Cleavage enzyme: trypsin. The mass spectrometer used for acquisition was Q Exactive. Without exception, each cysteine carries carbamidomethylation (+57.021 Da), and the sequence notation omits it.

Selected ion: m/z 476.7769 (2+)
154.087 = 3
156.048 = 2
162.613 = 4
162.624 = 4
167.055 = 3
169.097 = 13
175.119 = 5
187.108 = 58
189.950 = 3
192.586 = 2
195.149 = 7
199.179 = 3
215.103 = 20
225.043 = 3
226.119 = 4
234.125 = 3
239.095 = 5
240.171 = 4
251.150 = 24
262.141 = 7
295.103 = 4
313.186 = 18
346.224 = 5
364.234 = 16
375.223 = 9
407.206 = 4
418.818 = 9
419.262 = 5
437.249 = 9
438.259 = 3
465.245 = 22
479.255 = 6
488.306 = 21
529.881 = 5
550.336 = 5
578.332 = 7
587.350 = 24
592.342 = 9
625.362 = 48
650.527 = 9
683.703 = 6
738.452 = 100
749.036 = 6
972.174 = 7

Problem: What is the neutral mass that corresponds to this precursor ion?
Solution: 951.539 Da, i.e. (m/z − 1.00728) × 2.

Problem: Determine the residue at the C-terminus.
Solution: Lysine, symbol K.

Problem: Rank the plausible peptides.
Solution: DVLHLLDK
Assignment confidence: secure, 99%

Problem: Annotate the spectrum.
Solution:
187.108,a2
215.103,b2
251.150,int. LH
262.141,y2
313.186,y5^2
364.234,int. LHL
375.223,y3
419.262,y7^2
437.249,a4
465.245,b4
488.306,y4
550.336,a5
578.332,b5
625.362,y5
738.452,y6